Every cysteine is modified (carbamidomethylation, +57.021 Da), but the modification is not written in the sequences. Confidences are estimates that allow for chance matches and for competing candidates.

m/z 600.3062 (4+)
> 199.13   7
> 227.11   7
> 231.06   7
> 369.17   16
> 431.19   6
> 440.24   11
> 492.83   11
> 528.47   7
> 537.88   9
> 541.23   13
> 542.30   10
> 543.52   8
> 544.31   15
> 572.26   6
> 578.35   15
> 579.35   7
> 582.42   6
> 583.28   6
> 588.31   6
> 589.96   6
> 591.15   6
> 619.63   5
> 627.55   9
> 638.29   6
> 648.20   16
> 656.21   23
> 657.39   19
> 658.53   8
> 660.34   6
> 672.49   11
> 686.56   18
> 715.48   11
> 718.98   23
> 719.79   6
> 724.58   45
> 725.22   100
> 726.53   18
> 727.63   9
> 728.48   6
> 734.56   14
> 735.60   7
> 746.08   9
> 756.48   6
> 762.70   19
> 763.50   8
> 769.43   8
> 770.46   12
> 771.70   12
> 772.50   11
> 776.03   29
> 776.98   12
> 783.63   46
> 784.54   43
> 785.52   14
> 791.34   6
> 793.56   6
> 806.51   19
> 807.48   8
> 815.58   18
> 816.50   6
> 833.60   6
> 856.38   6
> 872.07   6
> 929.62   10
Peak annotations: [(369.17, "y3"), (440.24, "y4"), (541.23, "y5"), (656.21, "y6"), (769.43, "y7"), (856.38, "y8"), (672.49, "y12(2+)"), (746.08, "y13(2+)"), (686.56, "y18(3+)"), (724.58, "y19(3+)"), (227.11, "b2"), (715.48, "b12(2+)"), (815.58, "b14(2+)"), (872.07, "b15(2+)"), (929.62, "b16(2+)"), (638.29, "y6-H2O"), (806.51, "b14-H2O(2+)"), (199.13, "a2"), (762.70, "y20(3+) or b13-H2O(2+)")]
Putative peptide: LLDDGKEHFFINLSLDTAGHR
Match probability: 0.99
Mods: none; Elemental formula: C107H164N30O33; Precursor mass error: -5.0 ppm; Matched intensity: 30%; Residues whose order the peaks leave open: D4-H8, F10-N12, G19-R21

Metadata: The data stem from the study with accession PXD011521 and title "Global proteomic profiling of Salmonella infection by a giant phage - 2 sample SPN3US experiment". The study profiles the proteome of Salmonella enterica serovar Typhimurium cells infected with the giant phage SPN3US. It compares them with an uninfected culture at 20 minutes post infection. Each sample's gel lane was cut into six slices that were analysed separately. Proteins were digested with trypsin. The instrument used was LTQ Orbitrap Velos. Expect fragment mass errors of up to 0.5 m/z.